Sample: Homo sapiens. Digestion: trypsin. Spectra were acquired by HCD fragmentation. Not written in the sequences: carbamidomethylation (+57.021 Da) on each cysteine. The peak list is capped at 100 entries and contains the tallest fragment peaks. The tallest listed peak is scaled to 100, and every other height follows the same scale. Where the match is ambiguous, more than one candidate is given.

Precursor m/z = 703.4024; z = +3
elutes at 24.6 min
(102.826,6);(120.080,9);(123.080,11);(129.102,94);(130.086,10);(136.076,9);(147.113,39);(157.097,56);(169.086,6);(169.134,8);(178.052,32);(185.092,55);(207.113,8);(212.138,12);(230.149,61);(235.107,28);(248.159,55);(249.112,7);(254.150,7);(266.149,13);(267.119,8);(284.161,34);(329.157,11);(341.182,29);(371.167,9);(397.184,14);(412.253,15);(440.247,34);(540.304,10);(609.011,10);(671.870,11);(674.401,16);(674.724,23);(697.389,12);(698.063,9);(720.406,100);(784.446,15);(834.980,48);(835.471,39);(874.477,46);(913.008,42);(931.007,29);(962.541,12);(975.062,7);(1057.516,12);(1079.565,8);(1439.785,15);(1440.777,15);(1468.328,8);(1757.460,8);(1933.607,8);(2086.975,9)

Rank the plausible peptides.
1. SPVGVTKPSPQTRLPAMITK	very strong, 99%

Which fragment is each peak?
[(129.102, "y1-H2O+"), (130.086, "y1-NH3+"), (147.113, "y1+"), (157.097, "a2+"), (185.092, "b2+"), (230.149, "y2-H2O+"), (248.159, "y2+"), (254.150, "int(PVG)"), (266.149, "b3-H2O+"), (284.161, "b3+"), (341.182, "b4+"), (412.253, "a5+"), (440.247, "b5+"), (609.011, "y17+++"), (671.870, "y12++"), (697.389, "precursor-H2O+++"), (720.406, "y13++"), (784.446, "y14++"), (834.980, "y15++"), (835.471, "b9-H2O+"), (874.477, "b17++"), (913.008, "y17++"), (931.007, "b18++"), (962.541, "y18++"), (1439.785, "y13+"), (1440.777, "y13+ isotope")]